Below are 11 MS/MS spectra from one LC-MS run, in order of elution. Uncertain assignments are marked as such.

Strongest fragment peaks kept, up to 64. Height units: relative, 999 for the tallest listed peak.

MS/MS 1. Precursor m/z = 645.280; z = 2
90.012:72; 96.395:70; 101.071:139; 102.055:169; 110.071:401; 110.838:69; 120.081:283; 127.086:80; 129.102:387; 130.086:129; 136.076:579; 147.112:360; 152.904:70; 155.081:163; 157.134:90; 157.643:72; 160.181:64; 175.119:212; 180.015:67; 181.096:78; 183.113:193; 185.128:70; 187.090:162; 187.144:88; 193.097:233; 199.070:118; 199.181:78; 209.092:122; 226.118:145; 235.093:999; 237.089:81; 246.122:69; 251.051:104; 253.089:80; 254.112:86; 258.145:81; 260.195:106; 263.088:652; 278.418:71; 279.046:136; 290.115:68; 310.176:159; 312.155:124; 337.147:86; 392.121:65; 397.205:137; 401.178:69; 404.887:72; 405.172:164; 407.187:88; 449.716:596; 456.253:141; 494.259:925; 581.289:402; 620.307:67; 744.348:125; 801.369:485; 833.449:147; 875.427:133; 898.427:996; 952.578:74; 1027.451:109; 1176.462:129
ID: IC[+45.9877]EPGYSPSYK, very likely
Labelled peaks:
y1: 147.112
y2: 310.176
y3: 397.205
y4: 494.259
y5: 581.289
y6: 744.348
y7: 801.369
y8: 898.427
y8++: 449.716
y10: 1176.462
b2: 263.088
y1-H2O: 129.102
y1-NH3: 130.086
a2: 235.093
int(PG-CO): 127.086
int(PG): 155.081
int(C[+45.9877]E-CO): 251.051
int(C[+45.9877]E): 279.046
int(PGYS): 405.172
immonium E: 102.055
immonium Y: 136.076

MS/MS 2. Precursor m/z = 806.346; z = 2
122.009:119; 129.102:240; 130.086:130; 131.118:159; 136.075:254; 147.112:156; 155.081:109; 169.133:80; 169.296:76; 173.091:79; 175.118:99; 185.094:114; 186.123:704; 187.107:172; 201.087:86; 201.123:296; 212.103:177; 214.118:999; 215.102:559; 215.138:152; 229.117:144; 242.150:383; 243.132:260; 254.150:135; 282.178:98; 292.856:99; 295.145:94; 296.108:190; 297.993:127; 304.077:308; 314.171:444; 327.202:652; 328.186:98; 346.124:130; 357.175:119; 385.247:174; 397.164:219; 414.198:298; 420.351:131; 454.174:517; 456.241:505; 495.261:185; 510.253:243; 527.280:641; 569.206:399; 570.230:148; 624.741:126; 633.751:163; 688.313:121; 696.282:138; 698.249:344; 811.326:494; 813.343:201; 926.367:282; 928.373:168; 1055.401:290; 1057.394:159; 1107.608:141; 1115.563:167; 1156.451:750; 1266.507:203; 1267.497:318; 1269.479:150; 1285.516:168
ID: VDIQTEDLEDGTC[+45.9877]K, very likely
Organism: Canis lupus
Labelled peaks:
y1: 147.112
y2: 296.108
y3: 397.164
y4: 454.174
y5: 569.206
y6: 698.249
y7: 811.326
y8: 926.367
y9: 1055.401
y10: 1156.451
b2: 215.102
b3: 328.186
b4: 456.241
y1-H2O: 129.102
y1-NH3: 130.086
y11-H2O: 1266.507
y11-NH3: 1267.497
y11-H2O++: 633.751
a2: 187.107
int(TED): 346.124
int(DIQ): 357.175

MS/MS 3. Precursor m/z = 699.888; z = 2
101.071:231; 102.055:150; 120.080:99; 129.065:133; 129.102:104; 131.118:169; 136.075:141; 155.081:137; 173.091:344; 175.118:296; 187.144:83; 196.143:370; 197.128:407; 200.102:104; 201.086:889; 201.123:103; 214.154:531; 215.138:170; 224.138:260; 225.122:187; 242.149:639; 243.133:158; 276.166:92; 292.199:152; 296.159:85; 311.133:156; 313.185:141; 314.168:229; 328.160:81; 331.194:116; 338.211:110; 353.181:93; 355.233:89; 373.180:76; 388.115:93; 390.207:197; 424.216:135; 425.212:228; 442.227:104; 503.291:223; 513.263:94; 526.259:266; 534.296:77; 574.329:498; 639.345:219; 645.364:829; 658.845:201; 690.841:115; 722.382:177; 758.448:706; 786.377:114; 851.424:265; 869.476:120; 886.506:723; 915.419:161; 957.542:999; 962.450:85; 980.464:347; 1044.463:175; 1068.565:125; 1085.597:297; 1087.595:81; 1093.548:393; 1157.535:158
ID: AELQAQLAALNTR, near certain
Monoisotopic mass: 1397.7627 Da; Cleavages seen: 11 of 12; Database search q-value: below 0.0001; Organism: Canis lupus
Labelled peaks:
y1: 175.118
y2: 276.166
y3: 390.207
y4: 503.291
y5: 574.329
y6: 645.364
y7: 758.448
y8: 886.506
y9: 957.542
y10: 1085.597
b2: 201.086
b3: 314.168
b4: 442.227
b5: 513.263
y3-NH3: 373.180
y8-NH3: 869.476
y10-NH3: 1068.565
y10-H2O++: 534.296
b3-H2O: 296.159
b4-H2O: 424.216
a2: 173.091
int(QA): 200.102
int(EL-CO): 215.138
int(EL-H2O): 225.122
int(EL): 243.133
int(LQA): 313.185
int(QAQ): 328.160
immonium Q: 101.071
immonium E: 102.055
Another precursor seems to contribute: QLLEEM(+15.99)LTSYR (2+), giving b2 242.149, b3 355.233, y3 425.212, y4 526.259, y5 639.345, y6 786.377, y7 915.419, y8 1044.463

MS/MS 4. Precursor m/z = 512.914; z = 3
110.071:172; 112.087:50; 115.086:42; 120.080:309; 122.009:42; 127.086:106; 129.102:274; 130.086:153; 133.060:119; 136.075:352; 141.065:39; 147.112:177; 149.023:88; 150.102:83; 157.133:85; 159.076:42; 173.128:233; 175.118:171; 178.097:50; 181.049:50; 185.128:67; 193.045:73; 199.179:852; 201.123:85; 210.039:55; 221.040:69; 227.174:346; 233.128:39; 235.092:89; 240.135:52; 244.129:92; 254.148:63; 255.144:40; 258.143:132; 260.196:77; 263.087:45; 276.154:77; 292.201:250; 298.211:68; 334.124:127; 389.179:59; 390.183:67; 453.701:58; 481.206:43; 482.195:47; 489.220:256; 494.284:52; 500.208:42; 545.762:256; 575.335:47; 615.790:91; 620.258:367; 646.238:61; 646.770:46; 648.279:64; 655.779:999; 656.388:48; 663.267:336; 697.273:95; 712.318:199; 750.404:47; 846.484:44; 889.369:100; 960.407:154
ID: LLAC[+45.9877]IASRPGQC[+45.9877]GR, very likely
Organism: Canis lupus
Labelled peaks:
y1: 175.118
y6: 663.267
y8++: 453.701
y9++: 489.220
y10++: 545.762
y11++: 620.258
y12++: 655.779
y13++: 712.318
b2: 227.174
b3: 298.211
y6-NH3: 646.238
y8-NH3: 889.369
y9-NH3: 960.407
y12-H2O++: 646.770
a2: 199.179
int(AS-H2O): 141.065
int(LA-CO): 157.133
int(AS): 159.076
int(LA): 185.128
int(AC[+45.9877]-CO): 193.045
int(AC[+45.9877]): 221.040
int(C[+45.9877]I-CO): 235.092
int(C[+45.9877]I): 263.087
int(LAC[+45.9877]): 334.124
immonium R-NH3: 112.087

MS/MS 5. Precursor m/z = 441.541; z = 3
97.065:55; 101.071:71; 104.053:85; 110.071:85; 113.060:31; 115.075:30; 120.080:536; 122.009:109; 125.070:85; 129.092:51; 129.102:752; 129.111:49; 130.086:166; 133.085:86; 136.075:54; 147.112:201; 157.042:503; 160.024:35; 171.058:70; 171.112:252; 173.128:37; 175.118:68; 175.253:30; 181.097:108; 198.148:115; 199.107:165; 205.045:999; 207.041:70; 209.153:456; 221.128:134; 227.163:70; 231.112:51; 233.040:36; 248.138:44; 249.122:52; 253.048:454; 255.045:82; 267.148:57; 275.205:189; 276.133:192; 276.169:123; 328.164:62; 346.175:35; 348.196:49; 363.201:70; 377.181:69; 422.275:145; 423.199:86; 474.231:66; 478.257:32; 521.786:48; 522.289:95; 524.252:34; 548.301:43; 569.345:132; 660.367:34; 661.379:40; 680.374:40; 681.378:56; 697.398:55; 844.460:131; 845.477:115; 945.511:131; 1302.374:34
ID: C[+45.9877]MPTFQFFKK, very likely
Labelled peaks:
y1: 147.112
y2: 275.205
y3: 422.275
y4: 569.345
y5: 697.398
y6: 844.460
y7: 945.511
y8++: 521.786
y1-H2O: 129.102
y1-NH3: 130.086
y5-NH3: 680.374
a1: 122.009
a2: 253.048
int(PTF-H2O): 328.164
int(PTF): 346.175
int(TFQ): 377.181
int(FQF): 423.199
int(PTFQ): 474.231
immonium Q: 101.071
immonium M: 104.053
immonium F: 120.080

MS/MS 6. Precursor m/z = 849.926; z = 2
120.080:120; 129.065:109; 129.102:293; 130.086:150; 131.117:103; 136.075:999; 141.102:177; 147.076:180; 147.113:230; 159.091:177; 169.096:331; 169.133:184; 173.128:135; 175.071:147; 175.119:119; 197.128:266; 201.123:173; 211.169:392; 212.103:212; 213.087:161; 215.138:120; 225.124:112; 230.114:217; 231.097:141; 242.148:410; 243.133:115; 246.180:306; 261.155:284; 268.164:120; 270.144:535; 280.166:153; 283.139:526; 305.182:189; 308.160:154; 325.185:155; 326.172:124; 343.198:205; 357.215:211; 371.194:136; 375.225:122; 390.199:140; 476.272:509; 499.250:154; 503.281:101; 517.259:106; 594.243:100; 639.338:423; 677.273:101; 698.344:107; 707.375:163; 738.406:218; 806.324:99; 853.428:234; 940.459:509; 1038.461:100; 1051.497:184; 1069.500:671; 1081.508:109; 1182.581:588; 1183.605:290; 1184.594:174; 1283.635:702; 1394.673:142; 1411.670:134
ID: SSLQTLESDVYTEVK, near certain
Monoisotopic mass: 1697.8360 Da; Cleavages seen: 13 of 14; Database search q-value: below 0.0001
Labelled peaks:
y1: 147.113
y2: 246.180
y3: 375.225
y4: 476.272
y5: 639.338
y6: 738.406
y7: 853.428
y8: 940.459
y9: 1069.500
y10: 1182.581
y11: 1283.635
y12: 1411.670
b2: 175.071
b5: 517.259
y1-H2O: 129.102
y1-NH3: 130.086
y3-H2O: 357.215
y9-H2O: 1051.497
y12-NH3: 1394.673
b3-H2O: 270.144
b5-H2O: 499.250
a2: 147.076
int(SL-CO): 173.128
int(TL-H2O): 197.128
int(SL): 201.123
int(QT-H2O): 212.103
int(TE-H2O): 213.087
int(TL): 215.138
int(LE-H2O): 225.124
int(QT): 230.114
int(TE): 231.097
int(LQ): 242.148
int(LE): 243.133
int(LQT-H2O): 325.185
int(LQT): 343.198
immonium Y: 136.075

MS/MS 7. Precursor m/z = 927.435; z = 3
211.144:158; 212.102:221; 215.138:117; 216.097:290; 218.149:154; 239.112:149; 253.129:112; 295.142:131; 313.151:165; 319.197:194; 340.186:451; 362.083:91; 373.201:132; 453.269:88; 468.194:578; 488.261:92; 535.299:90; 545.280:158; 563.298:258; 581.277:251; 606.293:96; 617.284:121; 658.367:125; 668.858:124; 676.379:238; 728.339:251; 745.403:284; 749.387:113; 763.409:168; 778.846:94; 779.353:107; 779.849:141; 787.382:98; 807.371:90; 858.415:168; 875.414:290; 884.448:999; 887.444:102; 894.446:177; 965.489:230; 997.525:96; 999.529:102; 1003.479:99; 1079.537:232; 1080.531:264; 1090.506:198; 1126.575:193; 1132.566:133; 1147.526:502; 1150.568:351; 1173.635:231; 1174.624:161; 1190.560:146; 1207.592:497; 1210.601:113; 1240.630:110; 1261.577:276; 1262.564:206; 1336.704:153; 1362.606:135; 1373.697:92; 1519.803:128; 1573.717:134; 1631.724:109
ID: HTGPGILSMANAGPNTNGSQFFIC[+45.9877]TAK, very likely
Labelled peaks:
y2: 218.149
y3: 319.197
y4: 468.194
y5: 581.277
y6: 728.339
y7: 875.414
y8: 1003.479
y9: 1090.506
y10: 1147.526
y11: 1261.577
y12: 1362.606
y14: 1573.717
b2: 239.112
b6: 563.298
b7: 676.379
b8: 763.409
b9: 894.446
b10: 965.489
b11: 1079.537
b12: 1150.568
b13: 1207.592
y14-NH3++: 778.846
y15-NH3++: 807.371
b6-H2O: 545.280
b7-H2O: 658.367
b8-H2O: 745.403
b8-H2O++: 373.201
b12-H2O: 1132.566
b13-NH3: 1190.560
a6: 535.299
int(PN): 212.102
int(NT): 216.097
int(FF): 295.142
int(PNT): 313.151
y14-NH3++ M+1: 779.353
y14-NH3++ M+2: 779.849
b11 M+1: 1080.531

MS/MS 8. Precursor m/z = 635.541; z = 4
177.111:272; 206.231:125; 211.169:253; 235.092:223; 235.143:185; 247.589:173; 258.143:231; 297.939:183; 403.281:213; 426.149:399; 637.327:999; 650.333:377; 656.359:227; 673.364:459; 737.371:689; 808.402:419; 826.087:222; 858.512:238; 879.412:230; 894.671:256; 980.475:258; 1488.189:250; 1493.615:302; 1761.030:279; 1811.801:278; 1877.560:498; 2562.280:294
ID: LC[+45.9877]YVALDFEQEMATAASSSSLEK, toss-up
Labelled peaks:
y6: 650.333
y7: 737.371
y8: 808.402
y10: 980.475
b3: 426.149
y2-H2O: 258.143
a2: 235.092

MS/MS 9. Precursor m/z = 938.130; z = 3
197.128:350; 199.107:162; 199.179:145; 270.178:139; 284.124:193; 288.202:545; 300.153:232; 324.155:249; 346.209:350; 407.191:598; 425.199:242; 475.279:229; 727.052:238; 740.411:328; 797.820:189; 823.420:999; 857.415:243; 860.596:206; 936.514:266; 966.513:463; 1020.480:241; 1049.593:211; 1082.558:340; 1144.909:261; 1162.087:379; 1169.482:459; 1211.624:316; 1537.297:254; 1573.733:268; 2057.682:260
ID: EGILSDEIYC[+45.9877]PPETAVLLGSYAVQAK, very likely
Organism: Canis lupus
Labelled peaks:
y3: 346.209
y8: 823.420
y9: 936.514
y10: 1049.593
b3: 300.153
b8: 857.415
b9: 1020.480
b10: 1169.482
int(PPE): 324.155
int(PPET): 425.199

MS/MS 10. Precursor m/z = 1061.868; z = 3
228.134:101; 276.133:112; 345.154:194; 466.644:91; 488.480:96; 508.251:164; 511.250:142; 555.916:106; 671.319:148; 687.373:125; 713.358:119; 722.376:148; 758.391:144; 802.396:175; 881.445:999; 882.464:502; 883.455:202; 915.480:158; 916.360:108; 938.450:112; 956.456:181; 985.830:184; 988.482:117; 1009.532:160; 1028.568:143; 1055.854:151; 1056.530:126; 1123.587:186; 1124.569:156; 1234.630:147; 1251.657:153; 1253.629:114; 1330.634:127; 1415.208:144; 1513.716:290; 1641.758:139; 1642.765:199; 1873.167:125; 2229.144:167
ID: EVKGDLENAFLNLVQC[+45.9877]IQNKPLYFADR, very likely
Labelled peaks:
y4: 508.251
y5: 671.319
y7: 881.445
y8: 1009.532
y9: 1123.587
y10: 1251.657
y12: 1513.716
y13: 1641.758
y25+++: 985.830
b9: 956.456
b13++: 722.376
y10-NH3: 1234.630
b5-H2O: 511.250
b9-H2O: 938.450
parent-H2O+++: 1055.854
int(LN): 228.134
y13 M+1: 1642.765

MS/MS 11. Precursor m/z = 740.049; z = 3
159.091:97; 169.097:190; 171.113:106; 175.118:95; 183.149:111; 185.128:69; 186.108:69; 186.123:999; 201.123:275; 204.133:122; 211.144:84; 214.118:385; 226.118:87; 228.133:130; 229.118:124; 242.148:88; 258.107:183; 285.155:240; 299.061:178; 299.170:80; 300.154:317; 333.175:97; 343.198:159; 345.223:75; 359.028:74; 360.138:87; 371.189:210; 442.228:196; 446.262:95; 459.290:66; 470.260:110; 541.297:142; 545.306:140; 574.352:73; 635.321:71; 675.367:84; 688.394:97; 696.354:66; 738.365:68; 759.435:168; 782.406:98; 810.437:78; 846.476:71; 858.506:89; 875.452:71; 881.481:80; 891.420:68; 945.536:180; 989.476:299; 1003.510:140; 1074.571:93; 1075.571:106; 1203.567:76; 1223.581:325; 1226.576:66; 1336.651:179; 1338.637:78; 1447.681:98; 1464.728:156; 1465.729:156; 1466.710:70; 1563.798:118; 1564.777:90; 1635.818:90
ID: NVAADIAVQLC[+45.9877]ESVANKLEGK, very likely
Organism: Canis lupus
Labelled peaks:
y2: 204.133
y3: 333.175
y4: 446.262
y5: 574.352
y6: 688.394
y7: 759.435
y8: 858.506
y9: 945.536
y10: 1074.571
y11: 1223.581
y12: 1336.651
y13: 1464.728
y14: 1563.798
y14++: 782.406
b2: 214.118
b3: 285.155
y13-NH3: 1447.681
a2: 186.123
int(VA): 171.113
int(IA): 185.128
int(DI-CO): 201.123
int(VQ): 228.133
int(DI): 229.118
int(QL): 242.148
int(AAD): 258.107
int(AVQ): 299.170
int(ADI): 300.154
int(AADI): 371.189
y10 M+1: 1075.571
y13 M+1: 1465.729

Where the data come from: Organism of origin: Canis lupus familiaris. MDCK cells with Tet-induced Scrib shRNA, biotin-switch assay, S-nitrosylated cysteines labelled with iodoTMT, anti-FLAG immunoprecipitation of ASK1, tryptic digestion, LC-MS/MS on Q Exactive. Conditions of this sample: strain: MDCK; material: cells; genotype: FLAG-tagged ASK1 stable expression with tetracycline-inducible Scrib shRNA; extract: biotin switch, anti-FLAG immunoprecipitation of ASK1, trypsin digest. The digest was prepared with trypsin. MS used: Q Exactive.